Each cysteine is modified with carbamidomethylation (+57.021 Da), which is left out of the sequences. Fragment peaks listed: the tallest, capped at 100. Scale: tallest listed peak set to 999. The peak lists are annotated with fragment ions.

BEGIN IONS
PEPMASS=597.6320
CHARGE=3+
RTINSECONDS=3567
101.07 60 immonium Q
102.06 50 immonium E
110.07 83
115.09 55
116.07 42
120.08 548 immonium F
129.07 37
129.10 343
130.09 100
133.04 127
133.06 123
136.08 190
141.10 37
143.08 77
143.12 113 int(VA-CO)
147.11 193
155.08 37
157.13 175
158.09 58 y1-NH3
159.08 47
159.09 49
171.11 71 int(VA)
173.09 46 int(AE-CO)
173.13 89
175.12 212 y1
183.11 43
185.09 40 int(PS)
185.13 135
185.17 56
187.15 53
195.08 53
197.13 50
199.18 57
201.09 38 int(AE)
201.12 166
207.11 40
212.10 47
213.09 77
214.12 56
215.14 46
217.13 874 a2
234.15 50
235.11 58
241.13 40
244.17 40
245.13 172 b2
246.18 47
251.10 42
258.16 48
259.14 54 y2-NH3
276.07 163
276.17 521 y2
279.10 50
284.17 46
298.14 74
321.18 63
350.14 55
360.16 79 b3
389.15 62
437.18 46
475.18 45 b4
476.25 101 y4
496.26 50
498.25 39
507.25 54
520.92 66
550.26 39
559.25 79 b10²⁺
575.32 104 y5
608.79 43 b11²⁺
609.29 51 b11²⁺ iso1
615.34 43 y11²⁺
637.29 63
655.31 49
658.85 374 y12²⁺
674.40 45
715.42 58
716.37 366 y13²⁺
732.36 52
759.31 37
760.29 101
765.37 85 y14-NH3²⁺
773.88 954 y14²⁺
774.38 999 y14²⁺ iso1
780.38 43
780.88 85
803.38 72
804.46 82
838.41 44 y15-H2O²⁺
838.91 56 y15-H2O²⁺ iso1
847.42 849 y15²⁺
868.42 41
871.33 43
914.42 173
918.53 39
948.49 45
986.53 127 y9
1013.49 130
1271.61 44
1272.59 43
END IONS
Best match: PFDN[Deamidated]SSRPSQVVAETR
Assignment confidence: 99%
PTMs: deamidation on N4
Chemical formula: C75H119N23O28
Calculated mass: 1789.8595 Da
Mass error: +8.2 ppm
Intensity explained: 59%
Species: Homo sapiens

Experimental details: Sample origin: Homo sapiens. Experimental condition: method: Q Exactive, LC-MS/MS. Fragmented using HCD.